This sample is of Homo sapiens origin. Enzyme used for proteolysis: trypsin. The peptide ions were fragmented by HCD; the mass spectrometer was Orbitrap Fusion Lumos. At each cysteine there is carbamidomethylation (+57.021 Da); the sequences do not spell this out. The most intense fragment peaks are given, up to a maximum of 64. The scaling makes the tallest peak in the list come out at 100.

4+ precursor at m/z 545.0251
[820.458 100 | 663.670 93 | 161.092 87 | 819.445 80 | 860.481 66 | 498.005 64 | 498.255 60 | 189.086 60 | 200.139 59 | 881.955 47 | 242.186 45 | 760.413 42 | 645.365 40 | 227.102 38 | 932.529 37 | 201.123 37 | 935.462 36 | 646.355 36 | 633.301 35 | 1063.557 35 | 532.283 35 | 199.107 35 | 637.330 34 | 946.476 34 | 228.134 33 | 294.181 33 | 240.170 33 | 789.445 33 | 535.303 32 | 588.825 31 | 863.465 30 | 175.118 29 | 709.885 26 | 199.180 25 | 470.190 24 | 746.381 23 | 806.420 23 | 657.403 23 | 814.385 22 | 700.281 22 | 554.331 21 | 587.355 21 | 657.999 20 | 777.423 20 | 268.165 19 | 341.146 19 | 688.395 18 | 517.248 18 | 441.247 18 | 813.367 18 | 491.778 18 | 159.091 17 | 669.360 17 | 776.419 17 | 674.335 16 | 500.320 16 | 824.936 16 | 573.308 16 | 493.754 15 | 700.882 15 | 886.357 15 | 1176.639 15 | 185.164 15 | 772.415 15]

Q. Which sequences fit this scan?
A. TSPENETELIKEHDLFFK [very high]

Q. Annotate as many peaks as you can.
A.
663.670 y(16)+++
161.092 a(2)
498.005 y(16)++++
498.255 y(16)++++ 13C
189.086 b(2)
881.955 y(14)++
760.413 y(12)++
645.365 y(10)++
935.462 y(7)
1063.557 y(8)
532.283 y(8)++
946.476 y(15)++
294.181 y(2)
588.825 y(9)++
709.885 y(11)++
470.190 PENE internal
806.420 y(6)
700.281 PENETE internal
554.331 y(4)
341.146 PEN internal
441.247 y(3)
669.360 y(5)
824.936 y(13)++
700.882 y(11)-H2O++
1176.639 y(9)